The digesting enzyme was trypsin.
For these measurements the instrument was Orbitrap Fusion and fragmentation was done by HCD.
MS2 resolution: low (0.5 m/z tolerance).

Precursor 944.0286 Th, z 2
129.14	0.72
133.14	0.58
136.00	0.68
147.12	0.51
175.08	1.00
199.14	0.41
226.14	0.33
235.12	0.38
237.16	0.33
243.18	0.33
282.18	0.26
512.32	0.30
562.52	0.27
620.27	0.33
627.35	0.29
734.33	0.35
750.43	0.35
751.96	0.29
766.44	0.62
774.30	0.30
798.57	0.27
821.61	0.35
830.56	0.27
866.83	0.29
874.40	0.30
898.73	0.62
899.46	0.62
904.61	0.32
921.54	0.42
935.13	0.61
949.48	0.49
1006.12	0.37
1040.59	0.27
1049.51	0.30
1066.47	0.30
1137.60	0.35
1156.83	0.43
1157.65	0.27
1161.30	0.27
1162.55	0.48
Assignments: 136.00 Imm-Y, 175.08 y1, 199.14 a2, 512.32 b4, 750.43 y6, 766.44 y13 2+, 935.13 p-H2O 2+, 949.48 b8-H2O, 1049.51 y9, 1066.47 b9, 1137.60 b10, 1162.55 y10
Candidate: LIERNVIEVAPLAYMR
ID confidence: 99%
PTMs: none; Monoisotopic mass: 1886.0448 Da; Precursor error: -1.1 ppm; Intensity explained: 36%; Precursor neutral mass: 1886.043 Da; Order not shown by the fragments: L1-E3, N5-V6, E8-V9, P11-M15